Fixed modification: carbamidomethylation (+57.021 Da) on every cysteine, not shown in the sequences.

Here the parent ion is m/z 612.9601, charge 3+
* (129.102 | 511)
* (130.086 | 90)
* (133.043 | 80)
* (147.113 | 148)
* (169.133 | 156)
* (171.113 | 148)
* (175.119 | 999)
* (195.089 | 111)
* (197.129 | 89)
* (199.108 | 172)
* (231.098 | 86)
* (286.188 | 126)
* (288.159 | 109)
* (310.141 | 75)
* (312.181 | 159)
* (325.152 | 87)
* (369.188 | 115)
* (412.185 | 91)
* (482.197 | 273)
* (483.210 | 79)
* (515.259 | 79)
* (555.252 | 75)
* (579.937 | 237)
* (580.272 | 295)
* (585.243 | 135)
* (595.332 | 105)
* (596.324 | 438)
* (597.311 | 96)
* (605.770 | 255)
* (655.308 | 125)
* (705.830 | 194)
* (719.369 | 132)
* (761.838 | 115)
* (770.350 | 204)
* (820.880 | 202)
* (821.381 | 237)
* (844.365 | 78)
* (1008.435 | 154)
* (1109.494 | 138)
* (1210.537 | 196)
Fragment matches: 175.119: y1 | 312.181: y2 | 719.369: y6 | 1008.435: y8 | 1109.494: y9 | 555.252: y9++ | 1210.537: y10 | 605.770: y10++ | 655.308: y11++ | 705.830: y12++ | 770.350: y13++ | 820.880: y14++ | 579.937: y15+++ | 197.129: b2 | 761.838: y13-NH3++ | 169.133: a2 | 171.113: PT-CO internal | 199.108: PT internal | 231.098: TE internal | 133.043: Imm-C(cam) | 580.272: y15+++ isotope | 821.381: y14++ isotope
Potential peptides: {"VPTETVTTCEGNHVHR": "high"}
Mods: only the fixed ones
Matched intensity: 62%
Bonds covered: 11 of 15
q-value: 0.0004
Precursor neutral mass: 1835.858 Da
Peptide ends: one end was not made by the enzyme
Residues the ladder does not order: C9-E10, G11-V14

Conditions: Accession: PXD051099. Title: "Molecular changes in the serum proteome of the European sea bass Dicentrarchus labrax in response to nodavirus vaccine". Sample organism: Dicentrarchus labrax. The study characterises the serum proteome of European sea bass by shotgun proteomics and compares serum from fish vaccinated against red-spotted grouper nervous necrosis nodavirus (RGNNV) with serum from unvaccinated fish. Sample details: material: blood serum. The proteins underwent trypsin digestion. For these measurements the instrument was Orbitrap Exploris 480.